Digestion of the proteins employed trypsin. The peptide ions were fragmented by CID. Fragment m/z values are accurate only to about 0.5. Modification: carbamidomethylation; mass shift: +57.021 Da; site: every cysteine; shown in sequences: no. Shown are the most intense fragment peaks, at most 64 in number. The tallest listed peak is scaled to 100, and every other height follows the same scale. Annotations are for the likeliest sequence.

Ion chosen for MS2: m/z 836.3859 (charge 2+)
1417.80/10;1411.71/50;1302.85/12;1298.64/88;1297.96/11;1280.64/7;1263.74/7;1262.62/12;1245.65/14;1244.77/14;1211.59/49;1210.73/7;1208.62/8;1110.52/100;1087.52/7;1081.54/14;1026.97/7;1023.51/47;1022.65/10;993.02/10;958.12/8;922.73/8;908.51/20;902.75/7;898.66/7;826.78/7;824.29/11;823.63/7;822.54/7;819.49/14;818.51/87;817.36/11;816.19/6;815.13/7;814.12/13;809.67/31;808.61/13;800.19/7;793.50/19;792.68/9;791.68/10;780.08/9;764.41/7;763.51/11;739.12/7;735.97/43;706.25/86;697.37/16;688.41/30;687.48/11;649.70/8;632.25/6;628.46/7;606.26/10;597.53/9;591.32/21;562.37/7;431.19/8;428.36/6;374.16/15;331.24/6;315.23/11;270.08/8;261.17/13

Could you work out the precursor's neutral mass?
It comes to 1670.757 Da, via (m/z − 1.00728) × 2.

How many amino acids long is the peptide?
The peptide has 14 residues.

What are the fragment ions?
261.17  b2
315.23  y2
428.36  y3
562.37  b5
591.32  y4
597.53  y10-H2O++
606.26  y10++
688.41  y5-H2O
697.37  y12-H2O++
706.25  y12++ or y5
793.50  y6
908.51  y7
1023.51  y8
1081.54  b10
1110.52  y9
1211.59  y10
1280.64  y11-H2O
1298.64  y11
1411.71  y12

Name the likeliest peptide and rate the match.
- FILSTSDDSDYICK[Label:13C(6)15N(2)] 99%

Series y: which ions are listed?
y2, y3, y4, y6, y7, y8, y9, y10, y11 and y12.

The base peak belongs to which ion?
Identity of m/z 1110.52: y9 - the last 9 residues (SDDSDYICK), charge 1+.

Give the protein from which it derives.
Uncharacterized protein (NWMN_1848, A0A0H3KHK4), residues 41 to 54.